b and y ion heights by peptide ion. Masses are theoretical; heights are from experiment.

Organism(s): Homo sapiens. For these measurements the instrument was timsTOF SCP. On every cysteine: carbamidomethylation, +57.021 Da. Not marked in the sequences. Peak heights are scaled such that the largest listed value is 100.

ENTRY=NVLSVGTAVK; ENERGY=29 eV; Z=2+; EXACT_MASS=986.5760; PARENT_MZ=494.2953
mz[214.1186] = 50 [b2]
mz[327.2027] = 24 [b3]
mz[418.2660] = 30 [y4]
mz[475.2875] = 40 [y5]
mz[574.3559] = 25 [y6]
mz[661.3879] = 100 [y7]
mz[774.4720] = 54 [y8]
//

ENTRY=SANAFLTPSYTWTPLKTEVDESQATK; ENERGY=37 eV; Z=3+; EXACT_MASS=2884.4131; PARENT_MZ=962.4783
mz[273.1194] = 58 [b3]
mz[344.1565] = 90 [b4]
mz[491.2249] = 71 [b5]
mz[604.3090] = 43 [b6]
mz[663.3308] = 52 [y6]
mz[705.3566] = 72 [b7]
mz[1091.0392] = 59 [y19++]
mz[1141.5630] = 87 [y20++]
mz[1198.1050] = 100 [y21++]
mz[1235.6113] = 46 [y11]
//

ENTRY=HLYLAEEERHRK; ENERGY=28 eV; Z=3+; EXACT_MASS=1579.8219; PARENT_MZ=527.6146
mz[251.1503] = 41 [b2]
mz[363.2119] = 47 [y5++]
mz[414.2136] = 10 [b3]
mz[440.2728] = 42 [y3]
mz[492.2545] = 67 [y7++]
mz[527.2977] = 13 [b4]
mz[584.3151] = 36 [y9++]
mz[639.8149] = 33 [b10++]
mz[665.8467] = 65 [y10++]
mz[722.3888] = 100 [y11++]
mz[725.4165] = 34 [y5]
mz[727.3774] = 50 [b6]
mz[1167.6229] = 21 [y9]
//

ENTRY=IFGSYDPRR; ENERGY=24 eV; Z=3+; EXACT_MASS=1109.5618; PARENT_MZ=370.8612
mz[214.6400] = 96 [y3++]
mz[353.6852] = 75 [y5++]
mz[397.2012] = 92 [y6++]
mz[425.7119] = 81 [y7++]
mz[428.2728] = 67 [y3]
mz[499.2462] = 100 [y8++]
mz[706.3631] = 50 [y5]
mz[850.4166] = 31 [y7]
//

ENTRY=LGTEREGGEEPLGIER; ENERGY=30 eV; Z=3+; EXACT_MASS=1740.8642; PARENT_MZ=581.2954
mz[294.1792] = 28 [y5++]
mz[304.1616] = 15 [y2]
mz[342.7056] = 100 [y6++]
mz[407.2269] = 21 [y7++]
mz[417.2456] = 28 [y3]
mz[465.2198] = 10 [b9++]
mz[474.2671] = 49 [y4]
mz[529.7411] = 22 [b10++]
mz[557.3042] = 19 [b5]
mz[578.2675] = 22 [b11++]
mz[587.3511] = 41 [y5]
mz[663.3203] = 22 [b13++]
mz[671.3415] = 25 [y12++]
mz[684.4039] = 37 [y6]
mz[686.3468] = 18 [b6]
mz[735.8628] = 19 [y13++]
mz[743.3682] = 36 [b7]
mz[786.3867] = 42 [y14++]
mz[800.3897] = 12 [b8]
mz[813.4465] = 18 [y7]
mz[814.8973] = 58 [y15++]
mz[929.4323] = 20 [b9]
mz[1058.4749] = 19 [b10]
mz[1185.5746] = 12 [y11]
//

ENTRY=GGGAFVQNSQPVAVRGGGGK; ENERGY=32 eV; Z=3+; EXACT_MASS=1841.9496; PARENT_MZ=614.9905
mz[243.1088] = 71 [b4]
mz[351.2063] = 83 [y8++]
mz[375.1987] = 52 [y5]
mz[390.1772] = 100 [b5]
mz[449.2669] = 74 [y10++]
mz[489.2456] = 26 [b6]
mz[513.2961] = 56 [y11++]
mz[531.2997] = 45 [y6]
mz[556.8122] = 64 [y12++]
mz[613.8336] = 77 [y13++]
mz[630.3682] = 47 [y7]
mz[677.8629] = 93 [y14++]
mz[701.4053] = 37 [y8]
mz[727.3972] = 76 [y15++]
mz[731.3471] = 29 [b8]
mz[800.4737] = 49 [y9]
mz[800.9313] = 42 [y16++]
mz[897.5265] = 87 [y10]
mz[946.4377] = 43 [b10]
mz[1025.5851] = 26 [y11]
mz[1226.6600] = 27 [y13]
//

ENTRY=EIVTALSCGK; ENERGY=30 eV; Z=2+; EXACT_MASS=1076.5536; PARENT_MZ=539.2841
mz[342.2024] = 39 [b3]
mz[364.1649] = 45 [y3]
mz[443.2500] = 51 [b4]
mz[451.1969] = 80 [y4]
mz[514.2872] = 55 [b5]
mz[564.2810] = 100 [y5]
mz[948.5183] = 13 [y9]
//

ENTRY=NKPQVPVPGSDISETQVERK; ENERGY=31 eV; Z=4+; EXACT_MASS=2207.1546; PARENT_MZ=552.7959
mz[303.2139] = 39 [y2]
mz[380.7192] = 41 [y6++]
mz[432.2565] = 66 [y3]
mz[468.2565] = 63 [b4]
mz[531.3250] = 50 [y4]
mz[567.3250] = 45 [b5]
mz[723.3652] = 100 [y13++]
mz[724.8726] = 9 [b14++]
mz[760.4312] = 42 [y6]
mz[763.4461] = 21 [b7]
mz[889.4738] = 24 [y7]
mz[976.5058] = 28 [y8]
//

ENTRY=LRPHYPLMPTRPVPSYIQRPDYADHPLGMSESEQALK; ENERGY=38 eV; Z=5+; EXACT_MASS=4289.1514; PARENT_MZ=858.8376
mz[459.2926] = 65 [y4]
mz[645.3239] = 100 [y12++]
mz[667.3674] = 16 [b5]
mz[675.3672] = 39 [y6]
mz[891.4418] = 52 [y8]
mz[1079.5038] = 22 [y10]
mz[1464.7135] = 48 [y26++]
mz[1501.2664] = 5 [b25++]
//

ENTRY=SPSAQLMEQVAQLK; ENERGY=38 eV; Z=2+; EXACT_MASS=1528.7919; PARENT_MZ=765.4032
mz[272.1241] = 86 [b3]
mz[343.1612] = 86 [b4]
mz[388.2554] = 73 [y3]
mz[459.2926] = 57 [y4]
mz[471.2198] = 48 [b5]
mz[558.3610] = 46 [y5]
mz[584.3038] = 100 [b6]
mz[686.4196] = 6 [y6]
mz[715.3444] = 61 [b7]
mz[815.4622] = 18 [y7]
mz[844.3869] = 58 [b8]
mz[946.5026] = 24 [y8]
mz[972.4455] = 30 [b9]
mz[1059.5867] = 30 [y9]
mz[1071.5139] = 42 [b10]
mz[1187.6453] = 44 [y10]
mz[1270.6096] = 87 [b12]
mz[1345.7144] = 52 [y12]
mz[1383.6937] = 14 [b13]
//

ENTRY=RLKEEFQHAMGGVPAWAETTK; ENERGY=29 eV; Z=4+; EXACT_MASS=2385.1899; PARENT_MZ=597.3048
mz[349.2082] = 15 [y3]
mz[368.1872] = 24 [y6++]
mz[452.2322] = 100 [y8++]
mz[466.2534] = 18 [b7++]
mz[478.2508] = 15 [y4]
mz[534.7829] = 20 [b8++]
mz[549.2878] = 30 [y5]
mz[570.3015] = 18 [b9++]
mz[635.8217] = 17 [b10++]
mz[692.8431] = 30 [b12++]
mz[735.3672] = 14 [y6]
mz[742.3774] = 37 [b13++]
mz[790.9037] = 14 [b14++]
mz[803.4410] = 9 [b6]
mz[806.4043] = 42 [y7]
mz[826.4223] = 17 [b15++]
mz[903.4570] = 14 [y8]
mz[931.4996] = 14 [b7]
//

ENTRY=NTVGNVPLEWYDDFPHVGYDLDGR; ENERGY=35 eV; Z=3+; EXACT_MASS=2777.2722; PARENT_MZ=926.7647
mz[232.1404] = 45 [y2]
mz[315.1663] = 86 [b3]
mz[372.1878] = 99 [b4]
mz[486.2307] = 100 [b5]
mz[585.2991] = 66 [b6]
mz[695.8229] = 55 [y12++]
mz[795.4359] = 35 [b8]
mz[834.8681] = 42 [y14++]
mz[1097.4974] = 42 [y18++]
mz[1128.5432] = 53 [y10]
mz[1232.5638] = 44 [y21++]
//